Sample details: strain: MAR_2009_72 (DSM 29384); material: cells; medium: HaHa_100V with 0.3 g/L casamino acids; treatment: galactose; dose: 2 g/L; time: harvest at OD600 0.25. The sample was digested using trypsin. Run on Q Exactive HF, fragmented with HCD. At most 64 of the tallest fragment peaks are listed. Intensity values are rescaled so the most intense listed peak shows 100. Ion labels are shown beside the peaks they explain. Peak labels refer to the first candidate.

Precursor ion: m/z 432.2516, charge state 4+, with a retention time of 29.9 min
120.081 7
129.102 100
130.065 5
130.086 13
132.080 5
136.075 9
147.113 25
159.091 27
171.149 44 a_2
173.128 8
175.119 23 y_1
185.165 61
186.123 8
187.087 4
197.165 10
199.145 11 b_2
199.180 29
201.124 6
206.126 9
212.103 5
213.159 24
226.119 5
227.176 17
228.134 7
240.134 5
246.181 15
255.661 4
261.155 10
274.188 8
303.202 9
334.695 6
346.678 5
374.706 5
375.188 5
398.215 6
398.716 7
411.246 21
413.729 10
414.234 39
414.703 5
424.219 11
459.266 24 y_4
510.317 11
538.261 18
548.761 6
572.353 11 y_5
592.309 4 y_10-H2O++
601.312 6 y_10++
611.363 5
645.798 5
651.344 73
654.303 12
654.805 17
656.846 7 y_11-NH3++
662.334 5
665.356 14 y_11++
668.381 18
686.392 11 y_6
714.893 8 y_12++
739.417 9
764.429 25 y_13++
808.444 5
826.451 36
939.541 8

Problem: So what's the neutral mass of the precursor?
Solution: In daltons, 1724.977, from (m/z − 1.00728) × 4.

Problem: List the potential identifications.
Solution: VVVVKEEEKNIGINR - 0.99
Likely also present: KLLISAGTVHVR (3+, m/z 431.94): 274.188 (y_2); 411.246 (y_3); 510.317 (y_4); 611.363 (y_5); 668.381 (y_6); 739.417 (y_7); 826.451 (y_8); 939.541 (y_9)